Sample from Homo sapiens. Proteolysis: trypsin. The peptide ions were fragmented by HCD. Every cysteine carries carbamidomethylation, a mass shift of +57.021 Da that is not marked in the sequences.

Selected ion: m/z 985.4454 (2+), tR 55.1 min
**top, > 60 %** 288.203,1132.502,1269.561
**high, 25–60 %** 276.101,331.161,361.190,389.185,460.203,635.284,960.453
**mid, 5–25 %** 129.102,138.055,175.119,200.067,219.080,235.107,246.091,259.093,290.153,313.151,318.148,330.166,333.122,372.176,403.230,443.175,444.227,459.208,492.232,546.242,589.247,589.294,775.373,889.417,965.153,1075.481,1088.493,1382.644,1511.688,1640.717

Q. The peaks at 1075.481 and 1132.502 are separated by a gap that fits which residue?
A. Observed difference: 57.021. Matching residue: glycine (G). Residue mass: 57.021.

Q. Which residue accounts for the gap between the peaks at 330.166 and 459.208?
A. For a gap of 129.042, the match is glutamate (E), with residue mass 129.043.

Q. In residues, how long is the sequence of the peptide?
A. 17 amino acid residues.

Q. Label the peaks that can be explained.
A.
mz,ion
175.119,y1
288.203,y2
403.230,y3
589.294,y5
775.373,y6
889.417,y7
960.453,y8
1075.481,y9
1132.502,y10
1269.561,y11
635.284,y11²⁺
1382.644,y12
1511.688,y13
1640.717,y14
330.166,b3
459.208,b4
259.093,internal EE
372.176,internal LEE

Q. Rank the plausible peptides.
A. [Acetyl]-SSLEELHGDANWGEDLR
Estimated confidence: 99%
Lower-ranked matches: none in contention

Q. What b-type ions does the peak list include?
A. b3 and b4.

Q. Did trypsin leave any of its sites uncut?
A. There are none.

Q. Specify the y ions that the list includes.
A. y1, y2, y3, y5, y6, y7, y8, y9, y10, y11, y12, y13 and y14.